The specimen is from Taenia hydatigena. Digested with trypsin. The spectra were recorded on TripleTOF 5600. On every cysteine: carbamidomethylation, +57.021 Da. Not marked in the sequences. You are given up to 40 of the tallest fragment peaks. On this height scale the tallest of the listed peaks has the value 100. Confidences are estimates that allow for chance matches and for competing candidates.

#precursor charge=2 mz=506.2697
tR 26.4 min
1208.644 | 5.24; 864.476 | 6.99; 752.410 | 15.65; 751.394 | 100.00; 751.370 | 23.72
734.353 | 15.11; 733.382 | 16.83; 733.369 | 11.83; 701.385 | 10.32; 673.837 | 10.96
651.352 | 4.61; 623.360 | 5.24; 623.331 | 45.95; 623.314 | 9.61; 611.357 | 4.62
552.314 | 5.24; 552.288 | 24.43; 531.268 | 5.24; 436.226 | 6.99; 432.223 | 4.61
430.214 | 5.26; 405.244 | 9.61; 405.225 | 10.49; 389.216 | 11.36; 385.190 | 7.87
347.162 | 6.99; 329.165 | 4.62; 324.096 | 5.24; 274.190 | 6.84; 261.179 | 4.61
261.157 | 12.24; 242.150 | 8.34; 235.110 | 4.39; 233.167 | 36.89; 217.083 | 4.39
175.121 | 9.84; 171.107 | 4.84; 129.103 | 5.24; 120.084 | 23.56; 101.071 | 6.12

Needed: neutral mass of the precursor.
The m/z less the proton mass (1.00728), all multiplied by 2, is 1010.525 Da.

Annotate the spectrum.
175.12 → y1 +R
274.19 → y2 +V
405.23 → y3 +M
552.29 → y4 +F
623.33 → y5 +A
751.39 → y6 +Q
864.48 → y7 +I
261.16 → b2 +FI
389.22 → b3 +Q
734.35 → y6-NH3
233.17 → a2
242.15 → internal IQ
101.07 → imm(Q)

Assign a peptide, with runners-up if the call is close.
* FIQAFMVR (prob. 90%)

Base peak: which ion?
m/z 751.394 is labelled y6, which refers to the last 6 residues (QAFMVR), charge 1+.

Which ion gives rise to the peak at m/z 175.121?
m/z 175.121 is assigned as y1, that is, the last residue (R), charge 1+.